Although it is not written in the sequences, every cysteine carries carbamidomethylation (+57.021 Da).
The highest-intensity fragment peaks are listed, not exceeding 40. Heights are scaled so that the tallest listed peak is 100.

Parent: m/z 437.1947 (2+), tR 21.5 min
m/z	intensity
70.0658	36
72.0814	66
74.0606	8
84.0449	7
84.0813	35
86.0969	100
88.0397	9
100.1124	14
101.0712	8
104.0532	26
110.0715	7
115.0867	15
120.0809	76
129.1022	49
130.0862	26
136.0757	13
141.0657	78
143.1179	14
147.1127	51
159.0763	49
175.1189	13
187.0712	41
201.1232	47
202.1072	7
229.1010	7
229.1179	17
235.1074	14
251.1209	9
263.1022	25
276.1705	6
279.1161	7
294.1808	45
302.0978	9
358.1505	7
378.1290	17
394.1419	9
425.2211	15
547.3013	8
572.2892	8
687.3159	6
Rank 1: ADDFMFK
Match confidence: 99%
Modified residues: none; Theoretical neutral mass: 872.3738 Da; Share of listed intensity explained: 48%; Cleavages seen: 5 of 6; Measured neutral mass: 872.375 Da; Order taken from the database: A1-D2
Ions assigned: 84.0813 -> immonium K-NH3, 88.0397 -> immonium D, 104.0532 -> immonium M, 120.0809 -> immonium F, 129.1022 -> y1-H2O, 130.0862 -> y1-NH3, 147.1127 -> y1, 159.0763 -> a2, 187.0712 -> b2, 276.1705 -> y2-H2O, 294.1808 -> y2, 302.0978 -> b3, 378.1290 -> int. DDF, 394.1419 -> int. DFM, 425.2211 -> y3, 572.2892 -> y4, 687.3159 -> y5

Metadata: Enzyme: trypsin. MS2 spectra: HCD, acquired on Q Exactive.